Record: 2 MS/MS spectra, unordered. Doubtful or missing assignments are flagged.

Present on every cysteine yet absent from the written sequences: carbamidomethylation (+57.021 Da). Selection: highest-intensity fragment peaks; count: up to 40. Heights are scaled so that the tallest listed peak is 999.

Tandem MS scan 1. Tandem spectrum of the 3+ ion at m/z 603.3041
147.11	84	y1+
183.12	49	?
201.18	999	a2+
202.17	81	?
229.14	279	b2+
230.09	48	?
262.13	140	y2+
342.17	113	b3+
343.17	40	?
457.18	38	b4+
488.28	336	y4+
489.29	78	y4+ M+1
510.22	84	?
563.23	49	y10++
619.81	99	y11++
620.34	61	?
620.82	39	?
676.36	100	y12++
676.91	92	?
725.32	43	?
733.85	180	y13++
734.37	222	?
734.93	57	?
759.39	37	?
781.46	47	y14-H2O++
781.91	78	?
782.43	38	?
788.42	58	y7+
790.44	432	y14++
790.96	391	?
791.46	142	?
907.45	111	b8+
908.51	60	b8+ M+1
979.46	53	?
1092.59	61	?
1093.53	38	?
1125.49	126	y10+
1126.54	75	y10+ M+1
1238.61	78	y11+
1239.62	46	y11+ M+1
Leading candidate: DILDILSDINSVPEDK + a sodium ion in place of a proton (+21.982 Da) (site open)
Estimated confidence: good, 90%
Next best: n/a
Protein: Superoxide dismutase (Nmar_0394, A9A591)
Organism: Nitrosopumilus maritimus

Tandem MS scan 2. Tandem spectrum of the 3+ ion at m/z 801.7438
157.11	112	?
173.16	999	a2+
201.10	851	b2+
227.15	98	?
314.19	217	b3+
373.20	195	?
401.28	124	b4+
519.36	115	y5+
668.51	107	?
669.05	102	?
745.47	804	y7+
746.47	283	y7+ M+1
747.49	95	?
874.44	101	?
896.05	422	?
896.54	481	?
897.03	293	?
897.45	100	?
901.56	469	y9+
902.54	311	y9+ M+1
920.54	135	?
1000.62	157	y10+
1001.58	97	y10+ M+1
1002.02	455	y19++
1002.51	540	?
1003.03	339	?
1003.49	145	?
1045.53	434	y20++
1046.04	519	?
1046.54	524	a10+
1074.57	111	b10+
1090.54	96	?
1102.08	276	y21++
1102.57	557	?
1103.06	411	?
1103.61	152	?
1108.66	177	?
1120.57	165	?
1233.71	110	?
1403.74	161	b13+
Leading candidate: TVISPDPNLDLSEVGVPEAVAMK, carrying a sodium ion in place of a proton (+21.982 Da) at an undetermined site
Estimated confidence: tentative, 40%
Next best: something unlisted (tentative, 60%)

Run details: Source species: Nitrosopumilus maritimus SCM1. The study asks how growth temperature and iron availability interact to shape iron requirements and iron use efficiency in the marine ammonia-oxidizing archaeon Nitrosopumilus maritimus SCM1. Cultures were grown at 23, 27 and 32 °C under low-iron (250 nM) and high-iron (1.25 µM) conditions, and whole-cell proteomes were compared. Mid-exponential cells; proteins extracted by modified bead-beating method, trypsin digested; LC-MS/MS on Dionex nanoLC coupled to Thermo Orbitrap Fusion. The peptides come from proteins digested with trypsin. Which instrument? Orbitrap Fusion. Fragment masses are of low resolution, good to about 0.5 m/z.